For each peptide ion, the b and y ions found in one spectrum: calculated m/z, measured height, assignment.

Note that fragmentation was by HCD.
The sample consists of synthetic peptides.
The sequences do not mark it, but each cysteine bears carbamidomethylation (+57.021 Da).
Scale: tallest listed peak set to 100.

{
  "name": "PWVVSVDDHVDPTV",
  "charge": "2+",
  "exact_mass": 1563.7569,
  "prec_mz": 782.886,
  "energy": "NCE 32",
  "mz": [284.139, 383.208, 1182.564, 316.187, 1083.495, 1281.632, 625.296, 1249.585, 482.276, 431.214, 219.134, 667.341, 897.395, 1035.489, 996.463, 782.368, 1134.558, 110.071, 518.248, 898.430, 1467.711, 569.308, 118.086],
  "intensity": [100, 48, 23, 20, 19, 17, 12, 9, 8, 6, 6, 5, 5, 5, 4, 4, 3, 3, 3, 3, 3, 2, 1],
  "label": ["b2", "b3", "y11", "y3", "y10", "y12", "b11++", "b11", "b4", "y4", "y2", "y6", "y8", "b9", "y9", "y7", "b10", "immonium H", "b9++", "b8", "y13", "b5", "y1"]
}

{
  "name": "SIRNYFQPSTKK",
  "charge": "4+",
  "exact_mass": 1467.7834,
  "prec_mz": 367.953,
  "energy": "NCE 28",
  "mz": [560.340, 471.267, 147.113, 463.287, 280.674, 634.331, 201.123, 275.208, 376.255, 357.224, 781.399, 391.203, 179.116, 418.237, 688.399],
  "intensity": [100, 32, 27, 25, 21, 20, 19, 13, 12, 12, 6, 6, 3, 3, 2],
  "label": ["y5", "b4", "y1", "y4", "y5++", "b5", "b2", "y2", "y3", "b3", "b6", "b6++", "b3++", "y7++", "y6"]
}

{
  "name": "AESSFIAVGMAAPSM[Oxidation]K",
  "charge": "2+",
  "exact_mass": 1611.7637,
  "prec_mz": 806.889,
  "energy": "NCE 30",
  "mz": [808.369, 978.475, 478.233, 907.438, 1091.559, 201.087, 706.341, 751.348, 288.119, 549.270, 147.113, 620.307, 522.219, 1238.627, 635.304, 1325.659, 375.151],
  "intensity": [100, 99, 56, 54, 50, 26, 17, 15, 15, 14, 14, 13, 13, 12, 6, 5, 4],
  "label": ["y8", "y10", "y4", "y9", "y11", "b2", "b7", "y7", "b3", "y5", "y1", "y6", "b5", "y12", "b6", "y13", "b4"]
}

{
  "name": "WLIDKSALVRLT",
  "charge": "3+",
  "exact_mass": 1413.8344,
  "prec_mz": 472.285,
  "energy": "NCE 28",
  "mz": [558.343, 614.885, 488.319, 601.403, 501.801, 759.472, 444.287, 300.171, 672.440, 389.251, 301.205, 1002.594, 120.066, 887.567, 244.663, 233.150, 380.240, 814.446, 528.282, 336.724, 413.255, 407.727, 591.853, 464.269, 656.377, 743.409, 927.530, 328.692],
  "intensity": [100, 79, 51, 33, 30, 27, 26, 23, 19, 17, 11, 5, 3, 3, 3, 2, 2, 1, 1, 1, 1, 1, 1, 1, 1, 1, 1, 1],
  "label": ["y10++", "y11++", "y4", "y5", "y9++", "y7", "y8++", "b2", "y6", "y3", "y5++", "y9", "y1", "y8", "y4++", "y2", "y7++", "b7", "b4", "y6++", "b3", "b7++", "b10++", "b8++", "b5", "b6", "b8", "b5++"]
}

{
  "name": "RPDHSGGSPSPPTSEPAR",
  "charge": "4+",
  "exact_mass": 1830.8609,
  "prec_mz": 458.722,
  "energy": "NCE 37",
  "mz": [397.681, 757.384, 343.209, 660.331, 559.283, 794.354, 354.165, 175.119, 369.188, 506.247, 489.723, 427.722, 707.322, 253.627, 446.207, 325.654, 379.196, 297.143, 254.161, 472.251, 593.279, 650.300, 246.156, 172.108, 854.437, 978.439],
  "intensity": [100, 84, 77, 48, 47, 47, 43, 41, 41, 26, 23, 21, 19, 18, 16, 12, 11, 10, 9, 7, 7, 7, 4, 3, 3, 3],
  "label": ["b8++", "y7", "y3", "y6", "y5", "b8", "b7++", "y1", "b3", "b4", "b10++", "y8++", "b7", "b4++", "b9++", "b6++", "y7++", "b5++", "b2", "y4", "b5", "b6", "y2", "y3++", "y8", "b10"]
}

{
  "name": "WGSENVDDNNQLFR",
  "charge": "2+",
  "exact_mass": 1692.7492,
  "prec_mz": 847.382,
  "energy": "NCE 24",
  "mz": [1021.470, 1234.581, 175.119, 1120.538, 906.443, 791.416, 435.271, 322.187, 1507.677, 673.294, 677.373, 331.140, 754.342, 1372.576, 574.226, 788.321, 563.330, 244.108],
  "intensity": [100, 23, 21, 20, 17, 16, 16, 15, 12, 10, 10, 9, 7, 6, 6, 6, 6, 5],
  "label": ["y8", "y10", "y1", "y9", "y7", "y6", "y3", "y2", "y13", "b6", "y5", "b3", "y13++", "b12", "b5", "b7", "y4", "b2"]
}

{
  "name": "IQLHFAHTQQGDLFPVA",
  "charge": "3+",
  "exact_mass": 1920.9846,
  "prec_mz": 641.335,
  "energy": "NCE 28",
  "mz": [745.381, 688.839, 818.915, 286.176, 602.815, 242.150, 189.123, 631.325, 433.245, 492.293, 847.457, 355.234, 1076.564, 538.785, 710.398, 639.361, 1489.755, 948.505, 1376.671, 867.442, 1204.622, 474.756, 916.976],
  "intensity": [100, 69, 67, 51, 5, 4, 3, 2, 2, 1, 1, 1, 1, 1, 1, 1, 1, 1, 1, 1, 1, 1, 1],
  "label": ["b13++", "b12++", "b14++", "y3", "b10++", "b2", "y2", "b11++", "y4", "b4", "b7", "b3", "b9", "b9++", "b6", "b5", "b13", "b8", "b12", "b15++", "b10", "b8++", "b16++"]
}

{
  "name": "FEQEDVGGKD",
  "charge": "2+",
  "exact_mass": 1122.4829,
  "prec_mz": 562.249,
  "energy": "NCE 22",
  "mz": [847.379, 277.118, 376.183, 719.321, 424.193, 590.278, 405.177, 475.251, 748.315, 976.422, 649.246, 319.161, 534.219, 488.715, 495.730, 862.358, 262.140, 805.336, 134.045, 990.453],
  "intensity": [100, 85, 40, 35, 29, 20, 18, 17, 15, 15, 11, 8, 8, 7, 7, 6, 5, 5, 3, 1],
  "label": ["y8", "b2", "y4", "y7", "y8++", "y6", "b3", "y5", "b6", "y9", "b5", "y3", "b4", "y9++", "b9++", "b8", "y2", "b7", "y1", "b9"]
}

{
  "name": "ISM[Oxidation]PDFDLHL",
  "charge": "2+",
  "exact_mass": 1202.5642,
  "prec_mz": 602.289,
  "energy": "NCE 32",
  "mz": [856.420, 269.161, 382.245, 428.714, 644.340, 759.367, 201.123, 132.102, 1090.487, 502.231, 497.272, 1003.455, 348.159, 707.307, 1072.477, 545.747, 822.334],
  "intensity": [100, 42, 17, 13, 12, 12, 11, 9, 8, 7, 6, 6, 3, 3, 2, 2, 1],
  "label": ["y7", "y2", "y3", "y7++", "y5", "y6", "b2", "y1", "y9", "y8++", "y4", "y8", "b3", "b6", "b9", "y9++", "b7"]
}

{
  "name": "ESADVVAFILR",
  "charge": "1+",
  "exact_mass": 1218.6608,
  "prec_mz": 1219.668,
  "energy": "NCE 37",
  "mz": [817.529, 175.119, 403.146, 502.214, 672.320, 601.283, 288.203, 548.355, 1090.625, 619.393, 401.287, 718.461, 217.082, 932.556, 819.388, 288.119, 1003.594],
  "intensity": [100, 59, 50, 43, 19, 16, 14, 11, 11, 11, 9, 9, 7, 5, 5, 4, 4],
  "label": ["y7", "y1", "b4", "b5", "b7", "b6", "y2", "y4", "y10", "y5", "y3", "y6", "b2", "y8", "b8", "b3", "y9"]
}

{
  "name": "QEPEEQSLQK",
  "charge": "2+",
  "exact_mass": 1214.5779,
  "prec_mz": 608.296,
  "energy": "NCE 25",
  "mz": [479.746, 958.484, 258.108, 475.287, 732.389, 603.346, 147.113, 275.171, 861.431, 484.204, 388.255, 613.246, 1069.480, 1087.527, 355.161, 544.267],
  "intensity": [100, 70, 29, 8, 7, 7, 4, 3, 3, 3, 2, 1, 1, 1, 1, 1],
  "label": ["y8++", "y8", "b2", "y4", "y6", "y5", "y1", "y2", "y7", "b4", "y3", "b5", "b9", "y9", "b3", "y9++"]
}

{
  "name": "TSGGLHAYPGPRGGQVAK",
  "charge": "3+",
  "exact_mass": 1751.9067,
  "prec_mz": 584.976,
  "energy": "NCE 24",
  "mz": [669.357, 803.908, 600.828, 768.389, 782.921, 553.273, 147.113, 718.855, 565.309, 483.778, 416.214, 624.310, 787.373, 189.087, 303.130, 218.150, 725.899],
  "intensity": [100, 62, 49, 37, 36, 35, 31, 27, 23, 21, 15, 11, 10, 9, 9, 7, 7],
  "label": ["y13++", "b17++", "y12++", "b16++", "y16++", "b6", "y1", "b15++", "y11++", "y10++", "b5", "b7", "b8", "b2", "b4", "y2", "y14++"]
}